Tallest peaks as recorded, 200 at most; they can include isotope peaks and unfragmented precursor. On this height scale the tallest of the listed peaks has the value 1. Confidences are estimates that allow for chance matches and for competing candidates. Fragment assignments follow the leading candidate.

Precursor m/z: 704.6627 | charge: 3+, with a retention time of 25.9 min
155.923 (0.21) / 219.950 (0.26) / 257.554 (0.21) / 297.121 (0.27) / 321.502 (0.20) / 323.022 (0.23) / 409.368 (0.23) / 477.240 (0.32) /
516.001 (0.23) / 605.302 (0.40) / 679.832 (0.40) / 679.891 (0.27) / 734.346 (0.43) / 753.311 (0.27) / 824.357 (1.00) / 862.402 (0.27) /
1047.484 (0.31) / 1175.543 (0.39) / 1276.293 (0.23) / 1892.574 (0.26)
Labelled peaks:
- y5, 477.240
- y7 +EM[Oxidation], 753.311
- y8 +A, 824.357
- b5, 605.302
- b6 +E, 734.346
- b7 +Q, 862.402
- b9 +GQ, 1047.484
- b10 +Q, 1175.543
Candidates: {"RGEYVEQGQQIAEM[Oxidation]GSTGR": "90%"}
Molecular formula: C85H138N28O33S | Theoretical neutral mass: 2110.9702 Da | Mass error: -1.8 ppm | Matched intensity: 53% | Bond coverage: 8 of 18 | Protein: Lipoprotein NlpD (nlpD, P74517) | Position in protein: 669-687 | Taxon: Synechocystis sp. | Residues the ladder does not order: R1-V5, G8-Q9, E13-M14, G15-R19

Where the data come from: The biological source of the sample is Synechocystis sp. PCC 6803 substr. GT-I. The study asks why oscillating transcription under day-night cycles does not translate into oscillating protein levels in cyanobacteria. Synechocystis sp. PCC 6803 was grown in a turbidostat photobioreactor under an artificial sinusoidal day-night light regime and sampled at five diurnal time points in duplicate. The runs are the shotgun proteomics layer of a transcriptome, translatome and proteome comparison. Sample conditions: strain: PCC 6803 substrain GT-I; material: cells; medium: BG-11; setting: turbidostat photobioreactor, artificial day-night light regime, 7% CO2. For digestion, trypsin was used. Fragmentation was carried out by HCD, with Q Exactive HF as the instrument.